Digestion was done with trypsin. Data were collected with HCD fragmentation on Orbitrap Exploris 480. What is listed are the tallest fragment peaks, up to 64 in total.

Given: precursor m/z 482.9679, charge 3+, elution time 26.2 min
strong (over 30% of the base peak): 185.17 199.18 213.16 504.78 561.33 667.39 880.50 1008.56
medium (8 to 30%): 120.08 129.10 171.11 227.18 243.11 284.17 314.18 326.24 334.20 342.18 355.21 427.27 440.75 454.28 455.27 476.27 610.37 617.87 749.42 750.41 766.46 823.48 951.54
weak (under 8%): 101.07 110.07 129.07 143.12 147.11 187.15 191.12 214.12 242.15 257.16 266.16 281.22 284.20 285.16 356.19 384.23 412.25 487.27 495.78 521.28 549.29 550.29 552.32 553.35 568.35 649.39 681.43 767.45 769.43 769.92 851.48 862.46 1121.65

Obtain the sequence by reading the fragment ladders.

Precursor m/z = 482.9679, charge = 3+, neutral mass = 1445.882 Da.

y ladder as read from the C-terminus, with water plus a proton (19.018) as the base:
y1 147.11: +128.09 = K
y3 355.21: +208.10 = a gap that could be A + H
y4 454.28: +99.07 = V
y5 553.35: +99.07 = V
y6 610.37: +57.02 = G
y7 667.39: +57.02 = G
y8 766.46: +99.07 = V
y9 823.48: +57.02 = G
y10 880.50: +57.02 = G
y11 951.54: +71.04 = A
y12 1008.56: +57.02 = G
y13 1121.65: +113.09 = L/I
Delta mass, final y ion to intact peptide (MH+): 325.24 = residues left unassigned

From the N-terminus, the b series, with one proton (1.007) as its origin:
b2 213.16: +212.15 = a gap that could be L/I + V
b3 326.24: +113.08 = L/I
b? 681.43: +355.19 = residues left unassigned

The steps fix {212.15}LLGAGGVGGVV{208.10}K, where a mass stands for residues that they leave open. I and L are not distinguished.

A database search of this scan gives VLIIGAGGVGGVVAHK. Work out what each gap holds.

The gap of 212.15 is VL, calculated 212.152.
The gap of 208.10 is AH, calculated 208.096.
Its calculated mass is 1445.872 Da, and the precursor gives 1445.882.

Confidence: 99%
Marked peaks:
int. GA-CO	101.07
Imm-H	110.07
int. GA	129.07
y1-H2O	129.10
int. IG-CO	143.12
y1	147.11
int. IG	171.11
a2	185.17
int. LI-CO	199.18
b2	213.16
int. GGV	214.12
int. LI	227.18
int. IGA	242.15
int. GAGG	243.11
y2-H2O	266.16
int. AGGV	285.16
b3	326.24
y7++	334.20
y3	355.21
y9++	412.25
y10++	440.75
y4	454.28
y11++	476.27
y12++	504.78
y5	553.35
y13++	561.33
y6	610.37
y14++	617.87
y7	667.39
b8	681.43
y8	766.46
y9	823.48
y10	880.50
y11	951.54
y12	1008.56
y13	1121.65